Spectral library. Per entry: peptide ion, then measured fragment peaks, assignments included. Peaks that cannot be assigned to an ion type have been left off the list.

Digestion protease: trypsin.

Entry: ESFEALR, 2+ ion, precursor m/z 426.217
120.081 999 imm(F)
359.240 452 y3
488.283 393 y4
175.119 374 y1
635.352 192 y5
470.272 187 y4-18
288.202 107 y2
199.071 106 b2-18
277.118 94 int. FE
207.114 90 int. SF-28
189.087 70 a2
722.383 64 y6
158.092 61 y1-17
271.177 57 y2-17
249.124 53 int. FE-28
157.133 39 int. AL-28
235.109 34 int. SF
217.083 26 b2
348.157 26 int. FEA
342.212 22 y3-17
185.129 19 int. AL
Reliability: almost certain

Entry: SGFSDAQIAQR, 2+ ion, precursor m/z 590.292
120.081 999 imm(F)
888.455 344 y8
175.119 304 y1
801.420 215 y7
686.393 207 y6
374.215 194 y3
487.299 142 y4
615.357 118 y5
303.177 64 y2
158.093 55 y1-17
292.130 54 b3
357.183 47 y3-17
145.060 41 b2
598.330 38 y5-17
187.071 34 int. DA
581.293 34 parent-18^2
200.103 33 int. AQ
Reliability: almost certain

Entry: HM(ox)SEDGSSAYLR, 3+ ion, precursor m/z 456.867
136.076 999 imm(Y)
175.119 749 y1
158.092 193 y1-17
451.268 192 y3
609.337 171 y5
522.304 171 y4
288.203 131 y2
271.178 86 y2-17
285.102 82 b2
501.180 50 b4
221.105 41 b2-64
673.227 40 b6
829.275 32 b8-18
696.374 31 y6
Reliability: almost certain

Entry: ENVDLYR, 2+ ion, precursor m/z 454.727
175.119 999 y1
566.294 994 y4
451.266 943 y3
136.076 662 imm(Y)
338.182 582 y2
226.082 476 b2-18
665.363 309 y5
321.156 234 y2-17
187.108 168 int. VD-28
158.092 165 y1-17
244.092 151 b2
548.282 125 y4-18
215.104 95 int. VD
325.153 77 b3-18
227.066 71 b2-17
779.411 69 y6
216.099 50 a2
Reliability: almost certain

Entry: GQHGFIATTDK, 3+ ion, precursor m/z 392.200
120.081 999 imm(F)
262.139 815 y2
535.272 690 y5
464.236 669 y4
363.187 623 y3
527.236 540 b5
147.113 538 y1
499.242 426 a5
129.102 417 y1-18
130.086 350 y1-17
517.261 350 y5-18
380.167 303 b4
195.088 279 int. HG
363.141 177 b4-17
323.146 170 b3
177.102 159 int. GF-28
173.092 151 y3-18^2
185.092 127 int. TT-18
345.177 127 y3-18
244.129 125 y2-18
640.321 125 b6
205.097 106 int. GF
305.134 103 b3-18
245.112 68 y2-17
612.323 66 a6
446.223 65 y4-18
217.082 65 int. TD
510.210 64 b5-17
306.116 62 b3-17
203.103 58 int. TT
169.061 48 b2-17
186.087 48 b2
259.134 42 y5-18^2
509.225 42 b5-18
389.166 42 int. ATTD
362.157 40 b4-18
455.238 39 int. HGFI
Reliability: almost certain